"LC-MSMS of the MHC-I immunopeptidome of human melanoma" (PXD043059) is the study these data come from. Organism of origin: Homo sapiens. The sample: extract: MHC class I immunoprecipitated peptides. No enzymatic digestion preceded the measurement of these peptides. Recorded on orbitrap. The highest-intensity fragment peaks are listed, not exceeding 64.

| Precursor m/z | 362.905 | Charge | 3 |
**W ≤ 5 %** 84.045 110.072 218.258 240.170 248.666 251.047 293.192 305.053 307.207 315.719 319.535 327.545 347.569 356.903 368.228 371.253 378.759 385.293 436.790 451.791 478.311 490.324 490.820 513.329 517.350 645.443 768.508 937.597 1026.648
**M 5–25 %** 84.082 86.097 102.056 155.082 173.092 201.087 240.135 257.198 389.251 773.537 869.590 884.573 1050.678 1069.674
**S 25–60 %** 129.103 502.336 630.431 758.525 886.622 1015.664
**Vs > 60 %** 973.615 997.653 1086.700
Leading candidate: AEKKKLRTI, 99%
PTMs: none
Formula: C48H91N15O13
Calculated monoisotopic mass: 1085.6921 Da
Bond coverage: 7 of 8
From protein: Caprin-2 (CAPRIN2, Q6IMN6)
Protein positions: 209-217
Species: Homo sapiens
Peak identities: 1086.700 (prec) | 997.653 (y8-H2O) | 886.622 (y7) | 1015.664 (y8) | 758.525 (y6) | 502.336 (y4) | 630.431 (y5) | 84.082 (K-NH3 immonium) | 173.092 (a2) | 86.097 (L/I immonium) | 389.251 (y3) | 869.590 (y7-NH3) | 102.056 (E immonium) | 201.087 (b2) | 257.198 (int KK) | 937.597 (b8-H2O) | 293.192 (b5++) | 371.253 (y6-NH3++) | 356.903 (prec-H2O+++) | 315.719 (y5++) | 307.207 (y5-NH3++) | 84.045 (E-H2O immonium) | 385.293 (int KKK) | 478.311 (b8++)